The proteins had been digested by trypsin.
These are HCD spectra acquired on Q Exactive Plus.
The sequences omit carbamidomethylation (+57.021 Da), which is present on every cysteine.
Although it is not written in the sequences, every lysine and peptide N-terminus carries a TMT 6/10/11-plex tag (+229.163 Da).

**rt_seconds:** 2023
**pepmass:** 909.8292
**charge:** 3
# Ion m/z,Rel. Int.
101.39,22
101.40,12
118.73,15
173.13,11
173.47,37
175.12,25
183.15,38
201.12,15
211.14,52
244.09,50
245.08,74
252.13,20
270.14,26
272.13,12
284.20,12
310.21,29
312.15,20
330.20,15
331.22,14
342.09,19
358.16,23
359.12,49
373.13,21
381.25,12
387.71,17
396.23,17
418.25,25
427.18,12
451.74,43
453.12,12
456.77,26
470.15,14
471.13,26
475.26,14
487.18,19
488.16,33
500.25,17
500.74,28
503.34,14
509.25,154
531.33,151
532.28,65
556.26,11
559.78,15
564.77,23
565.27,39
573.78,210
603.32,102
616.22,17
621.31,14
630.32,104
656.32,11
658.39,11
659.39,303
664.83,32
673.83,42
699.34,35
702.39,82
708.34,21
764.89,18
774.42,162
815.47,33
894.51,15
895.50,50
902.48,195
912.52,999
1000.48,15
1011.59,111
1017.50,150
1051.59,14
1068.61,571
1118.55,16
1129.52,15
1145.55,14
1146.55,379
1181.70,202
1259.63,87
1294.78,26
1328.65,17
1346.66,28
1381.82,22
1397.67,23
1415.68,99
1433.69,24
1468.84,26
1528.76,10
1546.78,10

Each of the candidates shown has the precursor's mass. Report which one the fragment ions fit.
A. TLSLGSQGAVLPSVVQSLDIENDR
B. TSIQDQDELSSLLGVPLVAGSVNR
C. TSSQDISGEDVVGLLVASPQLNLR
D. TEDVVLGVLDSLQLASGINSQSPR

Answer: B
Matched b and y ions stand at 3 for A, 26 for B, 3 for C and 2 for D.

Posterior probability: 99%
Fragment ions: [(175.12, "y1"), (475.26, "y4"), (532.28, "y5"), (603.32, "y6"), (702.39, "y7"), (815.47, "y8"), (912.52, "y9"), (456.77, "y9^2"), (1011.59, "y10"), (1068.61, "y11"), (1181.70, "y12"), (1294.78, "y13"), (1381.82, "y14"), (1468.84, "y15"), (331.22, "b1"), (418.25, "b2"), (531.33, "b3"), (659.39, "b4"), (774.42, "b5"), (902.48, "b6"), (1017.50, "b7"), (1146.55, "b8"), (1259.63, "b9"), (1346.66, "b10"), (1433.69, "b11"), (1546.78, "b12"), (272.13, "y2-17"), (894.51, "y9-18"), (895.50, "y9-17"), (1051.59, "y11-17"), (1000.48, "b7-17"), (1129.52, "b8-17"), (1328.65, "b10-18"), (1415.68, "b11-18"), (1528.76, "b12-18"), (503.34, "a3"), (1118.55, "a8"), (173.13, "int(SI-28)"), (183.15, "int(PL-28)"), (201.12, "int(SI)"), (211.14, "int(PL)"), (244.09, "int(QD)"), (245.08, "int(DE)"), (284.20, "int(LLG)"), (310.21, "int(VPL)"), (358.16, "int(DEL)"), (359.12, "int(DQD)"), (373.13, "int(QDE)"), (381.25, "int(PLVA)"), (487.18, "int(QDQD)"), (488.16, "int(DQDE)")]